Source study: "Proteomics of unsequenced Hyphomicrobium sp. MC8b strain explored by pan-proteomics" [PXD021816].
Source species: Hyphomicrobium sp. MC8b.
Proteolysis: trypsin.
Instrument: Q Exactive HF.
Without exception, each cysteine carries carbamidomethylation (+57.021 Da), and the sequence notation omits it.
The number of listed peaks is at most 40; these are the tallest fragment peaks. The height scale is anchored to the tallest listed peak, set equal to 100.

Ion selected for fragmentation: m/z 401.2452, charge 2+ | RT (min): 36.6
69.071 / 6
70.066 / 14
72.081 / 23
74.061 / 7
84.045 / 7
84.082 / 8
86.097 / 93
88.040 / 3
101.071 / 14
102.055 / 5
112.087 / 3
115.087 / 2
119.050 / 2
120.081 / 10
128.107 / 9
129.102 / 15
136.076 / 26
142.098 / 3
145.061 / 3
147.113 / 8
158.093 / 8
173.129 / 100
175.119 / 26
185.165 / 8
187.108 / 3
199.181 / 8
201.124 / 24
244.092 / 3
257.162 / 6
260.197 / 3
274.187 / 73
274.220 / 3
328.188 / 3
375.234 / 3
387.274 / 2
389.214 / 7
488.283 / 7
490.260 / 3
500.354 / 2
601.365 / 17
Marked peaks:
175.119,y1 +R
274.187,y2 +V
387.274,y3 +L
601.365,y5 +VD
201.124,b2 +SI
158.093,y1-17
257.162,y2-17
173.129,a2
328.188,internal IVD
72.081,imm. V
86.097,imm. L/I
88.040,imm. D
112.087,imm. R-17
Call: SIVDLVR - likely, 80%
Precursor neutral mass: 800.476 Da